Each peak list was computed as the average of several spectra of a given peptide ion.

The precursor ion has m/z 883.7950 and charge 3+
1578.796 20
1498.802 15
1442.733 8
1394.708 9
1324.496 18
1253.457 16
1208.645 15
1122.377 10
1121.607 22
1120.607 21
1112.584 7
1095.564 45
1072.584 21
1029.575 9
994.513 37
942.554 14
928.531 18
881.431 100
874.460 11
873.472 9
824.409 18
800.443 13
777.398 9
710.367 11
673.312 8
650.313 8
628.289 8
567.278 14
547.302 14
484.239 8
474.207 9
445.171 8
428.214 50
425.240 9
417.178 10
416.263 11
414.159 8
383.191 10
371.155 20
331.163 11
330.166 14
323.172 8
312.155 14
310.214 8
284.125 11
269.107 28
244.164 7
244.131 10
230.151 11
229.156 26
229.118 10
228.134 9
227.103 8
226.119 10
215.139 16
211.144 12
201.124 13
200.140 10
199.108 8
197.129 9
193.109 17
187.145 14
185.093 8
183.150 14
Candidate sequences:
  [+42.0106]-TKPIVFSGAQPSGELTIGNYMGALR (prob. 85%)
Chemical formula: C118H189N31O36S; Cleavages seen: 10 of 24; Protein: Tryptophan--tRNA ligase (trpS, P00954)
What each peak is: a2 at 244.16, int PIV at 310.21, int PSGE at 371.16, y4 at 416.26, int PSGEL at 484.24, y5 at 547.30, y6 at 710.37, y7 at 824.41, y8 at 881.43, y9 at 994.51, y10 at 1095.56, y11 at 1208.65, y13 at 1394.71, y15 at 1578.80

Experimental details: The sample is from Escherichia coli. The fragments were produced by HCD.